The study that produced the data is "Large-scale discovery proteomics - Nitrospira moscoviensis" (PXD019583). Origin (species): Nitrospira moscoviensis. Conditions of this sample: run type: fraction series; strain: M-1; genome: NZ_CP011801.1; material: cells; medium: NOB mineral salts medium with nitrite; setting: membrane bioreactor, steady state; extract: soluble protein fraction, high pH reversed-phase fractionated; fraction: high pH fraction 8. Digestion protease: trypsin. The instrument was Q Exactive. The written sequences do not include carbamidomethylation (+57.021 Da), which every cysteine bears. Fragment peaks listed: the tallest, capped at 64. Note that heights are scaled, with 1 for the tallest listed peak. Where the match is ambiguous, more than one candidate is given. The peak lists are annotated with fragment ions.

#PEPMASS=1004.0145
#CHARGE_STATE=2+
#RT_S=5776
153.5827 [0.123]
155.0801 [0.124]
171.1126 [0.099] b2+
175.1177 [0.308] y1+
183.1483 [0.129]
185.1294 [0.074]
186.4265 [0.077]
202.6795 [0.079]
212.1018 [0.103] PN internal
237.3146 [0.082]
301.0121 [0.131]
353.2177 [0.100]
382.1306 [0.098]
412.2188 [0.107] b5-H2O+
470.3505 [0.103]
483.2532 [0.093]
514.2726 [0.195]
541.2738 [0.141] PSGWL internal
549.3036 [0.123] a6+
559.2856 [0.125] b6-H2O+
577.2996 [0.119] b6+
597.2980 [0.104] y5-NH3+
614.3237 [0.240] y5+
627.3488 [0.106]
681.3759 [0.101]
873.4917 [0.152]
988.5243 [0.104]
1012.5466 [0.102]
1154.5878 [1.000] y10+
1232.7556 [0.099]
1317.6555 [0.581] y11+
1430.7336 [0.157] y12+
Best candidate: IGATSFIYPSGWLPNVER
Match probability: 0.90
Mods: none
Molecular formula: C94H139N23O26
Share of listed intensity explained: 61%
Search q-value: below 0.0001
Taxon: Nitrospira moscoviensis
Measured neutral mass: 2006.014 Da
Stretches of unproven order: I1-G2, A3-F6, P9-L13, P14-E17